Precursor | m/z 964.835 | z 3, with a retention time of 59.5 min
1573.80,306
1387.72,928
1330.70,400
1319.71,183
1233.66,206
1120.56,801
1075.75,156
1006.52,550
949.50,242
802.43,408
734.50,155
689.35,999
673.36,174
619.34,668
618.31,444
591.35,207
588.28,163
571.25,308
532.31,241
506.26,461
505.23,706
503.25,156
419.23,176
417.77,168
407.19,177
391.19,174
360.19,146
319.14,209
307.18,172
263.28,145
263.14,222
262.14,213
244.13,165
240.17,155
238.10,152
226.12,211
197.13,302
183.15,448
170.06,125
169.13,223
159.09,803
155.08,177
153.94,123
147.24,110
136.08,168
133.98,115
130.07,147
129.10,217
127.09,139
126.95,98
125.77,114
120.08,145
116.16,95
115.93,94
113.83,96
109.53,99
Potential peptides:
1. DKYVIPVYGNGLWGPINGFIALNEDK (99%)
Mods: none
Formula: C136H202N32O38
Calculated monoisotopic mass: 2891.4858 Da
Explained intensity: 73%
Backbone bonds with an ion: 16 of 25
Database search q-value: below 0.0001
Protein match: Na(+)-translocating NADH-quinone reductase subunit C (nqrC, A0A2M8TRH9)
Organism: Prevotella intermedia
Assigned peaks:
120.08 immonium F
127.09 int GP-CO
129.10 y1-H2O
136.08 immonium Y
155.08 int GP
159.09 immonium W
169.13 int PV-CO
197.13 int PV
226.12 b2-H2O
244.13 b2
262.14 y2
263.14 int YV
319.14 int NGF
360.19 int PVY
391.19 y3
407.19 b3
505.23 y4
506.26 b4
588.28 int PVYGNG
591.35 a5
618.31 y5
619.34 b5
689.35 y6
802.43 y7
949.50 y8
1006.52 y9
1120.56 y10
1319.71 b12
1330.70 y12
1387.72 y13
1573.80 y14

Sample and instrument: This sample is of Prevotella intermedia ATCC 25611 = DSM 20706 origin. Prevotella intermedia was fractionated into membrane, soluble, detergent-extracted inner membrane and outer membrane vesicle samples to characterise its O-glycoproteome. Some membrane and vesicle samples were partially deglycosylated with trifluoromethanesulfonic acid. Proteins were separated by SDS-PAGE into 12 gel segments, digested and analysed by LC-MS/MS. Experimental condition: strain: ATCC 25611. Digestion was done with trypsin. MS used: Orbitrap Fusion Lumos.